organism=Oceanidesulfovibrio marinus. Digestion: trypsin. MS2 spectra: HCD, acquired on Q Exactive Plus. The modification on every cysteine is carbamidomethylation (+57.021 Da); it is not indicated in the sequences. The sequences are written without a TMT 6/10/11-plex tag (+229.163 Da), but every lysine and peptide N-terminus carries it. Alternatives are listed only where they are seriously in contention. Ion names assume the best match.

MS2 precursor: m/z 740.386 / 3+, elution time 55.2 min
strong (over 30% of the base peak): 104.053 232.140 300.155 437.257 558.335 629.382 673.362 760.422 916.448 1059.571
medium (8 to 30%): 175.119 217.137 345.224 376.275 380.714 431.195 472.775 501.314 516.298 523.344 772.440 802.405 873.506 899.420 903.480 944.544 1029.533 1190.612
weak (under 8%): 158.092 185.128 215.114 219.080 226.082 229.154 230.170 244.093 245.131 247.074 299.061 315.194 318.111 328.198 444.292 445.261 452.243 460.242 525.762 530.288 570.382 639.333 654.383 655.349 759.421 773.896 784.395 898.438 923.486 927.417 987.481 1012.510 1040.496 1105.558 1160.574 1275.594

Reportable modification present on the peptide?
Yes, this peptide has deamidation on N13.

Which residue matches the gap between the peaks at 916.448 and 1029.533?
The gap equals 113.085 and corresponds to leucine or isoleucine (L/I), which has a residue mass of 113.084.

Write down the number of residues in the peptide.
The peptide has 19 residues.

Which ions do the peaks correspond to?
y1 175.119
y2 232.140
y3 345.224
y4 444.292
y5 501.314
y6 558.335
y7 673.362
y8 802.405
y9 916.448
y10 1029.533
y11 1160.574
y12 1275.594
b2 445.261
b3 516.298
b4 629.382
b5 760.422
b6 873.506
b7 944.544
b8 1059.571
b9 1190.612
y1-NH3 158.092
y2-NH3 215.114
y3-NH3 328.198
y8-H2O 784.395
y9-H2O 898.438
y9-NH3 899.420
y10-NH3 1012.510
internal AL 185.128
internal LM-CO 217.137
internal DM-CO 219.080
internal NE-H2O 226.082
internal NE 244.093
internal LM 245.131
internal DM 247.074
internal LAD 300.155
internal ADM 318.111
internal MLAD 431.195
Imm-M 104.053
whole tag 230.170

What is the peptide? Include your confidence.
NTALMLADMINEN[Deamidated]GGVLGR
Confidence in the match: high

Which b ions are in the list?
b2, b3, b4, b5, b6, b7, b8 and b9.

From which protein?
ABC transporter substrate-binding protein (E8L03_09815, A0ABX6NHM9), residues 46 to 64; it is shared, with other genes numbering 1.

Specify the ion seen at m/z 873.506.
The peak at m/z 873.506 is b6: the first 6 residues (NTALML), charge 1+.